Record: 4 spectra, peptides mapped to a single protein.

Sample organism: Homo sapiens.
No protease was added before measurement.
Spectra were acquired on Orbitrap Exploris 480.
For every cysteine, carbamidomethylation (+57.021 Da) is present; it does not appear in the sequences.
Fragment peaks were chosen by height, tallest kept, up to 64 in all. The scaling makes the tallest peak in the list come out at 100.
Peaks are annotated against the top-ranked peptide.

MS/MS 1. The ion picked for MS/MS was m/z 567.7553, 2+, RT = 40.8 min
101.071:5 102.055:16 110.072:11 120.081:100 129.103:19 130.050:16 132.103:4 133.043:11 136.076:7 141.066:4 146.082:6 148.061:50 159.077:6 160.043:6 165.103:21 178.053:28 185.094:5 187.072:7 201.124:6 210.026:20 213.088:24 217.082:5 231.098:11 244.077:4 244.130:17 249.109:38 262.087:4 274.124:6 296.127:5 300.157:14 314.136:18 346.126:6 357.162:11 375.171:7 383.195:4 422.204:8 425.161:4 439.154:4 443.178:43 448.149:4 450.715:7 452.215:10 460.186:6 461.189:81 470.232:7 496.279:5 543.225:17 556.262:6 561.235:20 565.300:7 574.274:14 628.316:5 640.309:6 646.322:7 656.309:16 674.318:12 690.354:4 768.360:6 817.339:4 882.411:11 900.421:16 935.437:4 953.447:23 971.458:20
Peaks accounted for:
148.061	y1+
249.109	y2+
461.189	y4+
574.274	y5+
187.072	b2+
300.157	b3+
460.186	b4+
561.235	b5+
674.318	b6+
130.050	y1-H2O+
231.098	y2-H2O+
346.126	y3-H2O+
443.178	y4-H2O+
556.262	y5-H2O+
817.339	y7-H2O+
543.225	b5-H2O+
656.309	b6-H2O+
159.077	a2+
646.322	a6+
185.094	int. PD-CO
213.088	int. PD
217.082	int. DT
244.077	int. CT-H2O
262.087	int. CT
274.124	int. IC
296.127	int. PDT-H2O
314.136	int. PDT
357.162	int. ICT-H2O
375.171	int. ICT
102.055	imm. E
133.043	imm. C(cam)
Likeliest peptide: ADICTLPDTE
How sure: 99%

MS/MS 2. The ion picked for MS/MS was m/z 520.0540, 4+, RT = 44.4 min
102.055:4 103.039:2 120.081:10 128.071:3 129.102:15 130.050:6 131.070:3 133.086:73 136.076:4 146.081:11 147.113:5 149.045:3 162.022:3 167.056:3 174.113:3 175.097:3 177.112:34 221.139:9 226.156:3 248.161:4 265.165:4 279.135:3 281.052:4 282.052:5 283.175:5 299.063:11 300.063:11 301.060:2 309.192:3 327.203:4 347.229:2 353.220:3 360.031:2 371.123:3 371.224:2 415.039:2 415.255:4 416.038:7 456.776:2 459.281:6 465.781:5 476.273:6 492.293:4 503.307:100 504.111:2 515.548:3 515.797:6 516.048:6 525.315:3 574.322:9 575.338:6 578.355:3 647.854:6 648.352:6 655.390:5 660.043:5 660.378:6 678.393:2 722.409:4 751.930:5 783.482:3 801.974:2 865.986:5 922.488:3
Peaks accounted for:
147.113	y1+
248.161	y2+
347.229	y3+
476.273	y4+
575.338	y5+
722.409	y6+
922.488	y8+
574.322	y10++
647.854	y11++
660.043	y17+++
655.390	b6+
783.482	b7+
465.781	b8++
578.355	b10++
678.393	b12++
751.930	b13++
865.986	b15++
129.102	y1-H2O+
456.776	b8-H2O++
515.548	parent-H2O++++
515.797	parent-NH3++++
102.055	imm. E
120.081	imm. F
516.048	parent-NH3++++ isotope
648.352	y11++ isotope
660.378	y17+++ isotope
Likeliest peptide: VARLSQKFPKAEFVEVTK
How sure: 99%

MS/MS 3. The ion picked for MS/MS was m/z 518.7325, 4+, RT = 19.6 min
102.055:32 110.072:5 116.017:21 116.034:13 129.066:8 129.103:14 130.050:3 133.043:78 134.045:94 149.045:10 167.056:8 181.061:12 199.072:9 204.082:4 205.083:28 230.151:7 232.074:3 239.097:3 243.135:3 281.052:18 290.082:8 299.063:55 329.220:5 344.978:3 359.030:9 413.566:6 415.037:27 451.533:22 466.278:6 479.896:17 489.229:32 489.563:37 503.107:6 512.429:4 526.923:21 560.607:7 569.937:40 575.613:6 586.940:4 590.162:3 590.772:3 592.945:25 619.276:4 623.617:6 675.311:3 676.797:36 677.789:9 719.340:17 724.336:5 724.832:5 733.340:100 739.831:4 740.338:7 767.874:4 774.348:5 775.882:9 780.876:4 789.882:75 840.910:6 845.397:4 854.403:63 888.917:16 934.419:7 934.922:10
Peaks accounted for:
134.045	y1+
205.083	y2+
230.151	b2+
329.220	b3+
466.278	b4+
590.772	b9++
676.797	b11++
451.533	b11+++
733.340	b12++
489.229	b12+++
789.882	b13++
526.923	b13+++
854.403	b14++
569.937	b14+++
934.419	b15++
116.034	y1-H2O+
724.336	b12-H2O++
724.832	b12-NH3++
780.876	b13-H2O++
845.397	b14-H2O++
204.082	int. CA-CO
232.074	int. CA
243.135	int. LE
290.082	int. EC
102.055	imm. E
110.072	imm. H
133.043	imm. C(cam)
489.563	b12+++ isotope
934.922	b15++ isotope
Likeliest peptide: TKVHKECCHGDLLECAD
How sure: 99%

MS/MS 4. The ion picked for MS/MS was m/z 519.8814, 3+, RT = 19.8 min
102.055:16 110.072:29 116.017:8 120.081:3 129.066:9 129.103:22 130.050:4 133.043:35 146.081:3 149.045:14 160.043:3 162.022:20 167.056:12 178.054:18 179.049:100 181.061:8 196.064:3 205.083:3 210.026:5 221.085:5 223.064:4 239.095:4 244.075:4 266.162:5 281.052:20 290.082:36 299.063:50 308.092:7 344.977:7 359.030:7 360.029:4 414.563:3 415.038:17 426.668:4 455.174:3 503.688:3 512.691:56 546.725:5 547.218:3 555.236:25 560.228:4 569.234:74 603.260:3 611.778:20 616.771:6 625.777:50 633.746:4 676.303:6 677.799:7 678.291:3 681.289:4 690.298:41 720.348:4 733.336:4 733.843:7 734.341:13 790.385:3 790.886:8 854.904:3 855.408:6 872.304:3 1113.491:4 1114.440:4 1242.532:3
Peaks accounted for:
179.049	y1+
308.092	y2+
266.162	b2+
555.236	b4+
426.668	b6++
455.174	b7++
512.691	b8++
569.234	b9++
625.777	b10++
690.298	b11++
290.082	y2-H2O+
503.688	b8-H2O++
560.228	b9-H2O++
616.771	b10-H2O++
681.289	b11-H2O++
102.055	imm. E
110.072	imm. H
133.043	imm. C(cam)
Likeliest peptide: HKECCHGDLLEC
How sure: 99%

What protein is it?
Albumin (ALB, P02769, Bos taurus).

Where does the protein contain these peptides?
VARLSQKFPKAEFVEVTK (239-256), TKVHKECCHGDLLECAD (262-278), HKECCHGDLLEC (265-276), ADICTLPDTE (534-543).

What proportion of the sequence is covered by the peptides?
Residues covered: 45; residues in the protein: 607; coverage: 7%.